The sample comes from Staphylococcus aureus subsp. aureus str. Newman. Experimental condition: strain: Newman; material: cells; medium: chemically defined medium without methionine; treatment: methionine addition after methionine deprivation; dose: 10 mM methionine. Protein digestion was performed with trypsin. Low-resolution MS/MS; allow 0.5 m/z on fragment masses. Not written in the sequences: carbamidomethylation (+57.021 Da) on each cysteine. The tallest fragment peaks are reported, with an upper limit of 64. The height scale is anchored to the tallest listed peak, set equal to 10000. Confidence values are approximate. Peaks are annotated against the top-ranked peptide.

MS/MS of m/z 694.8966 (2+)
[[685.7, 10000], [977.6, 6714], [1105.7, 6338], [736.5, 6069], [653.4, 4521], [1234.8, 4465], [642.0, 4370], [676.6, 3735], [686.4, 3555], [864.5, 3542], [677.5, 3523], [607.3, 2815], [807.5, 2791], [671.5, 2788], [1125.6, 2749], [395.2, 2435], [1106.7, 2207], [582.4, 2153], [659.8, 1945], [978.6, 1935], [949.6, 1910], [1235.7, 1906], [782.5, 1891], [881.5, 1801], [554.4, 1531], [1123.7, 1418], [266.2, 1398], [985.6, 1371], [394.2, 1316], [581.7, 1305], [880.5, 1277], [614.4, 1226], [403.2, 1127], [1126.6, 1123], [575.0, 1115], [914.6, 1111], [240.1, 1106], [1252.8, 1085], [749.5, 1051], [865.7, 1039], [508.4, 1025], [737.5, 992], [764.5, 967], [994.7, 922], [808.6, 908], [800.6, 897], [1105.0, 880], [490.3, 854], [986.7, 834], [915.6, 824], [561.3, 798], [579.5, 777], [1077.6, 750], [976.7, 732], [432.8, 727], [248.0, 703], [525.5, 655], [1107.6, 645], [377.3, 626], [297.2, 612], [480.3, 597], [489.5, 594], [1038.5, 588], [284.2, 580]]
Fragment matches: [(685.7, "prec-H2O++"), (977.6, "b9"), (1105.7, "b10"), (736.5, "b6"), (653.4, "y6"), (1234.8, "b11"), (864.5, "b8"), (607.3, "b5"), (807.5, "b7"), (395.2, "b3 or y3-NH3"), (1106.7, "b10 isotope"), (582.4, "y5"), (978.6, "b9 isotope"), (949.6, "a9"), (1235.7, "b11 isotope"), (782.5, "y7"), (881.5, "y8"), (1123.7, "y10"), (266.2, "b2"), (394.2, "y3-H2O"), (865.7, "b8 isotope"), (508.4, "b4"), (737.5, "b6 isotope"), (994.7, "y9"), (808.6, "b7 isotope"), (490.3, "b4-H2O"), (579.5, "a5"), (1077.6, "a10"), (976.7, "y9-H2O"), (525.5, "y4"), (377.3, "b3-H2O"), (480.3, "a4"), (284.2, "y2")]
Ranking:
#1 VR[+10.0083]EIVEAGLQEK[+8.0142] (prob. 99%)
Modified residues: a heavy SILAC label on R2 and a heavy SILAC label on K12
Molecular formula: C47[13C]12H103N11[15N]6O20
Monoisotopic mass: 1387.7790 Da
Precursor error: -0.3 ppm
Bond coverage: 10 of 11
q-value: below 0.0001
Organism: Staphylococcus aureus
Measured neutral mass: 1387.779 Da
Residues the ladder does not order: V1-R2